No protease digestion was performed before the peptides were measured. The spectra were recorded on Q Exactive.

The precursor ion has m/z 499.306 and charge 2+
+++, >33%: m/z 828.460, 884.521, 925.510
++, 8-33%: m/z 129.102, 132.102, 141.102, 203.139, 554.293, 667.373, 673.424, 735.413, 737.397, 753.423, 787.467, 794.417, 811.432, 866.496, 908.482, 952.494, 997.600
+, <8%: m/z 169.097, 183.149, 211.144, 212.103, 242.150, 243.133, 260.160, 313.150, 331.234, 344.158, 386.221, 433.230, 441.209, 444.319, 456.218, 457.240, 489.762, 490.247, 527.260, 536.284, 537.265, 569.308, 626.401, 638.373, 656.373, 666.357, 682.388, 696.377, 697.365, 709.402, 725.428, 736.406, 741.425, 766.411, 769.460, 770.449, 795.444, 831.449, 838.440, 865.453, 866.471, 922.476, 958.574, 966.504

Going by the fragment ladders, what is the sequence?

The precursor sits at m/z 499.306 with charge 2+, so the neutral mass is 996.597 Da.

y ions, from the C-terminus, starting at water plus a proton (19.018):
y1 132.102: +113.084 = L/I
y2 203.139: +71.037 = A
y3 331.234: +128.095 = K
y4 444.319: +113.085 = L/I
y6 673.424: +229.105 = perhaps Q + T (order unknown)
y7 787.467: +114.043 = N
y8 884.521: +97.054 = P
MH+ minus the last y ion: 113.08 = L/I

We read the b series from the N-terminus, starting from a proton (1.007):
b2 211.144: +210.137 = perhaps L/I + P (order unknown)
b? 554.293: +343.149 = a stretch of undetermined residues
b? 667.373: +113.080 = L/I
Taking water and the last b ion from MH+ leaves 312.22 = a gap consistent with R + R

Reading, N- to C-terminus: LPN<229.105>LKAL (unresolved stretches are given as masses). Any L could be I.

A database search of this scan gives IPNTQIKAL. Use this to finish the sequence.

Gap 229.105 -> TQ (229.106)
Whole peptide: calculated 996.597 Da, measured 996.597.

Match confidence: 99%
Peak annotations:
ion	m/z
y8	884.521
y7	787.467
b5	554.293
p	997.600
y1	132.102
y2	203.139
y6	673.424
b6	667.373
y3	331.234
internal PNTQIK	682.388
internal PNTQ	441.209
a2	183.149
y7-H2O	769.460
b2	211.144
y4	444.319
b5-NH3	537.265
internal NTQI	457.240
b5-H2O	536.284
internal PNT	313.150
internal NTQ	344.158
Further peaks fit a co-eluting peptide: APSDRPLQL (2+), giving b2 169.097, y2 260.160, b5 527.260, y5 626.401, b7 737.397, y6 741.425, y7 828.460, b8 865.453, y8 925.510